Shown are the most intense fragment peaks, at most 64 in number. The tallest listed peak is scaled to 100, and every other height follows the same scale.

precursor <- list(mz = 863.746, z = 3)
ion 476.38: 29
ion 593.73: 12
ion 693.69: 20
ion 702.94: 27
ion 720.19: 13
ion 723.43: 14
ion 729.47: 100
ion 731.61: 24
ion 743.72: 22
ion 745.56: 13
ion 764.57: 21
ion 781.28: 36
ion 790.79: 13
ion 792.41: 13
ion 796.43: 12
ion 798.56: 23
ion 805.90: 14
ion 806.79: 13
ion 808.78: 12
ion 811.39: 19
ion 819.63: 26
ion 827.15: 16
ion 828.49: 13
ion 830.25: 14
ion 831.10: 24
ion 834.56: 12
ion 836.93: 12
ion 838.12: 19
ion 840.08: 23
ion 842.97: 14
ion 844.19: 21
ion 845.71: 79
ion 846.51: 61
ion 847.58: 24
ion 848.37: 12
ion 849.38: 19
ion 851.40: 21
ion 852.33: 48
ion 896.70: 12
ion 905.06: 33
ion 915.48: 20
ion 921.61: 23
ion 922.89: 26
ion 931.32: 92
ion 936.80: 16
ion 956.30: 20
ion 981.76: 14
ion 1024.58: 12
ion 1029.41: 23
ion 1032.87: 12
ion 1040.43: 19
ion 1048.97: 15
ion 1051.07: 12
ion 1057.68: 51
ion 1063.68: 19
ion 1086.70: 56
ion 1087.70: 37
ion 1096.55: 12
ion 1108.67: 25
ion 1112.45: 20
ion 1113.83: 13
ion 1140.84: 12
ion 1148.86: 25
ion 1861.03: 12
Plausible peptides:
1. TTM[Oxidation]FNGLTGSSQYVGNWPGVTVEK | 0.90
Formula: C114H173N29O38S
Matched intensity: 42%
Cleavages seen: 7 of 23
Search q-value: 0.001
Precursor neutral mass: 2588.216 Da
What each peak is:
mz,ion
476.38,y(4)
702.94,b(13)^2+
729.47,y(7)
781.28,b(7) or b(15)^2+
838.12,b(16)^2+
845.71,y(16)-H2O^2+
905.06,y(17)^2+
915.48,y(8)
931.32,b(17)^2+
1029.41,y(9)
1057.68,b(20)^2+
1086.70,y(10)
1087.70,y(10) isotope
1096.55,b(11)-NH3
1148.86,b(22)-H2O^2+
1861.03,b(17)

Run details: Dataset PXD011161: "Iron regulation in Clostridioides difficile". Organism: Clostridioides difficile 050-P50-2011. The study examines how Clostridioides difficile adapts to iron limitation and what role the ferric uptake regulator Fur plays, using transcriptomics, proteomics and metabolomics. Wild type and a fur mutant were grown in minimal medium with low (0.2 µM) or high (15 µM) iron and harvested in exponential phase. Cells lysed by sonication in urea/thiourea/CHAPS buffer, acetone precipitation, SDS-PAGE with lanes cut into 10 slices, in-gel trypsin digestion; nanoLC (self-packed C18, 80 min acetic acid/acetonitrile gradient) on an Orbitrap Elite. Experimental condition: material: cells (cytoplasmic proteome); genotype: wild type; treatment: low iron; dose: 0.2 µM iron; time: exponential growth phase; medium: Clostridium difficile minimal medium (CDMM). Proteolysis was carried out with trypsin. Mass spectrometer: LTQ Orbitrap Elite. Fragmentation method: CID. Expect fragment mass errors of up to 0.5 m/z.